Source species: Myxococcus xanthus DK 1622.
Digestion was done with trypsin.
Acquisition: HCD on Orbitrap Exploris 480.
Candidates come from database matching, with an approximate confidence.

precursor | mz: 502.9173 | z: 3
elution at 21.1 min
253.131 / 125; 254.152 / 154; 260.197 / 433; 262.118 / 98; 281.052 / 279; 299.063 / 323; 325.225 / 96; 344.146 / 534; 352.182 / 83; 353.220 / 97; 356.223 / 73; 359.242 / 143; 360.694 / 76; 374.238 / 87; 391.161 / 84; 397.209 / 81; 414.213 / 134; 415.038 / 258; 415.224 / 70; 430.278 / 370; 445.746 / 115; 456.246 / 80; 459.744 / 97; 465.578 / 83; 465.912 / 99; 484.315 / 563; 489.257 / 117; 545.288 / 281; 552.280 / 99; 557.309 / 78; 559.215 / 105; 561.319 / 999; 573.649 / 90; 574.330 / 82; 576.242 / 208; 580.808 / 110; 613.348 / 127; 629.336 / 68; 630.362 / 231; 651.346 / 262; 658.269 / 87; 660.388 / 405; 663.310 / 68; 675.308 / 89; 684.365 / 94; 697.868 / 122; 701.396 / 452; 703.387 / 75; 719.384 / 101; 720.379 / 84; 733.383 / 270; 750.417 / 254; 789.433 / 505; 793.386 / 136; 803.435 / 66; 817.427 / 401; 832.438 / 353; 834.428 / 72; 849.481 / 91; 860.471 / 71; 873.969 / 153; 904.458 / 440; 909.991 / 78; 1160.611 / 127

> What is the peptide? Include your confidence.
ANFNEVMAQQNLK
Probability: 99%
Alternatives: n/a

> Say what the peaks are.
y2 260.20, y3 374.24, y5 630.36, y6 701.40, y7 832.44, b5 576.24, b6 675.31, y6-NH3 684.37, b5-NH3 559.22

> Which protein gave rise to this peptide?
Type VI secretion system-associated protein (MXAN_4807, Q1D305), residues 60 to 72.